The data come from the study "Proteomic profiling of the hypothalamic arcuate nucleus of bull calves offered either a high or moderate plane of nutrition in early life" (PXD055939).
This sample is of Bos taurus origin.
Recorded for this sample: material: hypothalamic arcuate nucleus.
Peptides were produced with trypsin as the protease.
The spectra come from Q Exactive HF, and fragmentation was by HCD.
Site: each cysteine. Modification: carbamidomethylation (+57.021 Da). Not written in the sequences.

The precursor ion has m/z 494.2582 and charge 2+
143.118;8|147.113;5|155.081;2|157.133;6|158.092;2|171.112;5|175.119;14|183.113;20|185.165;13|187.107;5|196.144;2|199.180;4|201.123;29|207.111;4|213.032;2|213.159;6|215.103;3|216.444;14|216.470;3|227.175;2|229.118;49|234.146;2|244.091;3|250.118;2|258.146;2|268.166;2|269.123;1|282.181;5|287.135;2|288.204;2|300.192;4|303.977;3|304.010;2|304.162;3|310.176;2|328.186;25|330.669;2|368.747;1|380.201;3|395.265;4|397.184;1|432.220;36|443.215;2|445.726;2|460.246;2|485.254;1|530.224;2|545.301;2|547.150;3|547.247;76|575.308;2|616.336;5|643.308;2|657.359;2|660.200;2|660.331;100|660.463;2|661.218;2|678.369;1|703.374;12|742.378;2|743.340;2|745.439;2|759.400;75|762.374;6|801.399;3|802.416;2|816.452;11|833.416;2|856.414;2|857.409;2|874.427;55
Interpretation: LDVLDQER (secure)
Calculated mass: 986.5033 Da | Explained intensity: 75% | Cleavages seen: 7 of 7 | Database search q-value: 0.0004 | Protein match: Spectrin alpha chain, non-erythrocytic 1 (SPTAN1, A0A3Q1N827) | Species: Bos taurus | Order not shown by the fragments: none
Fragment assignments: 175.119 is y1 | 304.162 is y2 | 432.220 is y3 | 547.247 is y4 | 660.331 is y5 | 330.669 is y5^2 | 759.400 is y6 | 380.201 is y6^2 | 874.427 is y7 | 229.118 is b2 | 328.186 is b3 | 158.092 is y1-NH3 | 287.135 is y2-NH3 | 530.224 is y4-NH3 | 643.308 is y5-NH3 | 742.378 is y6-NH3 | 856.414 is y7-H2O | 310.176 is b3-H2O | 201.123 is a2 | 300.192 is a3 | 485.254 is prec-H2O^2 | 185.165 is internal VL-CO | 187.107 is internal DV-CO | 213.159 is internal VL | 215.103 is internal DV | 244.091 is internal DQ | 443.215 is internal DVLD